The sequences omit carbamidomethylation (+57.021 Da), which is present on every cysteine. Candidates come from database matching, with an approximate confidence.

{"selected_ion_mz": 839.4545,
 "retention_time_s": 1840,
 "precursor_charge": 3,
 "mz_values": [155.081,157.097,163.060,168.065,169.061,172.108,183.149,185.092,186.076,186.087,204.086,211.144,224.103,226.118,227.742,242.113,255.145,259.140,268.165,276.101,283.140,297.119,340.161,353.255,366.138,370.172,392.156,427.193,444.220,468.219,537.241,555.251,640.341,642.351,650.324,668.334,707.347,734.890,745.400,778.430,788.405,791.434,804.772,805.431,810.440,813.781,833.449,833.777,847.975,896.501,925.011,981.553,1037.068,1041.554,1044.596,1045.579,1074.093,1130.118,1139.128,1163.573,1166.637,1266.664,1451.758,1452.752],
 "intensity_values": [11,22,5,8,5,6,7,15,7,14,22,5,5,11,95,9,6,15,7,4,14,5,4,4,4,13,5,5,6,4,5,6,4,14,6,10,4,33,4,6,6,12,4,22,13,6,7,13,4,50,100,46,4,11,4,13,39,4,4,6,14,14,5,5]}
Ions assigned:
int(PG): 155.081
a2: 157.097
int(PL-CO): 183.149
b2: 185.092
int(GQ): 186.087
int(PL): 211.144
b3-H2O: 224.103
int(QP): 226.118
b3: 242.113
y2-NH3: 255.145
int(LGP): 268.165
int(PGQ): 283.140
int(PGQG): 340.161
b4: 370.172
b5: 427.193
int(PGQGQ): 468.219
b6-H2O: 537.241
b6: 555.251
a7: 640.341
y12(2+): 642.351
b7-H2O: 650.324
b7: 668.334
b8-H2O: 707.347
y14(2+): 734.890
y8-NH3: 788.405
y15(2+): 791.434
y8: 805.431
y24(3+): 810.440
prec-H2O(3+): 833.449
prec-NH3(3+): 833.777
y16(2+): 847.975
y17(2+): 896.501
y18(2+): 925.011
y19(2+): 981.553
y20-NH3(2+): 1037.068
y10-NH3: 1041.554
y20(2+): 1045.579
y21(2+): 1074.093
y23(2+): 1166.637
y12-NH3: 1266.664
y14-NH3: 1451.758
y14-NH3+i: 1452.752
Best match: SPGQGQLGPLLGQPQPRPPPQGGPR (very high, 99%)
Modified residues: none | Molecular formula: C110H178N36O32 | Matched intensity: 73% | Cleavages seen: 13 of 24 | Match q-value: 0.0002 | Order not fixed by the main ion series: G12-Q13, P14-R17, P18-R25

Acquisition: Peptides were generated by digestion with trypsin. Ion dissociation was performed by HCD.